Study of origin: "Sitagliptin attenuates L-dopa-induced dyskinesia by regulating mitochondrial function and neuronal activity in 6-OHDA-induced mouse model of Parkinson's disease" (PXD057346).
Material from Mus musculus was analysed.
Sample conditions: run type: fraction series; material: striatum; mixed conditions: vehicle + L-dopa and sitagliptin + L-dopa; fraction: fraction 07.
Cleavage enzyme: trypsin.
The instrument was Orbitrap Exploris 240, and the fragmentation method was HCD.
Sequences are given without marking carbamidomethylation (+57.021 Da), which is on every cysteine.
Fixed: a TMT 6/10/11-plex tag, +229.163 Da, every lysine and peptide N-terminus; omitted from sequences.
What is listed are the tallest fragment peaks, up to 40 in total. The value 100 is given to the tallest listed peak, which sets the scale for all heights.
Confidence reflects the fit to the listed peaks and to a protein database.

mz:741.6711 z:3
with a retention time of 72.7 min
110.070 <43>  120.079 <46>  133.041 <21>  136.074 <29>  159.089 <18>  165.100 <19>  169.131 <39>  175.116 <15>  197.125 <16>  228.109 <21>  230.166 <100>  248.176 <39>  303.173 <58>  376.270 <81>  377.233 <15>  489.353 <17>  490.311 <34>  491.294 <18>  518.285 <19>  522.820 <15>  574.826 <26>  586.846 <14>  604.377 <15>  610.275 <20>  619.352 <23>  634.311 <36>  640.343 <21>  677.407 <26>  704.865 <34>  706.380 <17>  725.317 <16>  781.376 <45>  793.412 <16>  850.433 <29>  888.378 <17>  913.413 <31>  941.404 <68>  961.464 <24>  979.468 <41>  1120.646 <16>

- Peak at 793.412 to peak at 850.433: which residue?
  Observed 57.021, residue mass 57.021, matched to glycine (G).

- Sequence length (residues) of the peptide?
  Its length is 15 residues.

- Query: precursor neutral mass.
  The expression (m/z − 1.00728) × 3 evaluates to 2221.991 Da.

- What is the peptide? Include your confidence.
  FCGM[+15.9949]FCPVEGSSENK (almost certain)

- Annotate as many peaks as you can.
  230.17	cleaved tag
376.27	y(1)
120.08	imm(F)
979.47	y(7)
490.31	y(2)
850.43	y(6)
961.46	y(7)-H2O
619.35	y(3)
133.04	imm(C(cam))
706.38	y(4)
888.38	b(5)
793.41	y(5)
377.23	b(1)

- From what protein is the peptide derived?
  Dihydropyrimidinase-related protein 2 (Dpysl2, A0AAQ4VMY7), residues 34 to 48.

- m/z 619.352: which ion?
  The m/z 619.352 peak is y(3), meaning the last 3 residues (ENK), charge 1+.

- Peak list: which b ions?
  b1 and b5.

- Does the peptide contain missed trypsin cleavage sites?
  No.